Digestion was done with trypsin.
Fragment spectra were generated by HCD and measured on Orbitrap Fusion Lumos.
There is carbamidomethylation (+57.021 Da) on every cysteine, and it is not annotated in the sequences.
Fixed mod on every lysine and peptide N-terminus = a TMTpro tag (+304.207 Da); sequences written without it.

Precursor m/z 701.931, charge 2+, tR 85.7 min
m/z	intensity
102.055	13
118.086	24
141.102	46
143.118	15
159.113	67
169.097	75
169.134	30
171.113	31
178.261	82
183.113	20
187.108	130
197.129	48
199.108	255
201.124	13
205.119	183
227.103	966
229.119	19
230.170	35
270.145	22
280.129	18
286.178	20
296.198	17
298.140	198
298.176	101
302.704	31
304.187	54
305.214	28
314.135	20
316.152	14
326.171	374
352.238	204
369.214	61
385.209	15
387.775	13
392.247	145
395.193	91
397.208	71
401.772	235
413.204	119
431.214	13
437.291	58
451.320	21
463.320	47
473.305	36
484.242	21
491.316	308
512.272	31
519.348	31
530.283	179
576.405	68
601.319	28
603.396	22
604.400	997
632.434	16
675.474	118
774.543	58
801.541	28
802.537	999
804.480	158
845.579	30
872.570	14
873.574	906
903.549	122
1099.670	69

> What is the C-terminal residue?
Valine (V).

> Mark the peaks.
y1+ at 118.086; y2+ at 205.119; y3+ at 304.187; y5+ at 530.283; y6+ at 601.319; b1+ at 392.247; b2+ at 491.316; b3+ at 604.400; b5+ at 802.537; b6+ at 873.574; b8+ at 1099.670; y2-H2O+ at 187.108; y3-H2O+ at 286.178; y5-H2O+ at 512.272; b2-H2O+ at 473.305; a2+ at 463.320; a3+ at 576.405; a5+ at 774.543; a6+ at 845.579; internal AP-CO at 141.102; internal VA-CO at 143.118; internal AP at 169.097; internal VA at 171.113; internal PE-CO at 199.108; internal EV-CO at 201.124; internal PE at 227.103; internal EV at 229.119; internal APE-H2O at 280.129; internal APE at 298.140; internal EVS at 316.152; internal PEV at 326.171; internal VAPE at 397.208; internal PEVS at 413.204; immonium E at 102.055; tag ion at 305.214

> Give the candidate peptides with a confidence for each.
1) SVLVVAPEVSV (99%)

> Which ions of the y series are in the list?
y1, y2, y3, y5 and y6.

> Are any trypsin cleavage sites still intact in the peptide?
Zero.

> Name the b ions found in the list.
b1, b2, b3, b5, b6 and b8.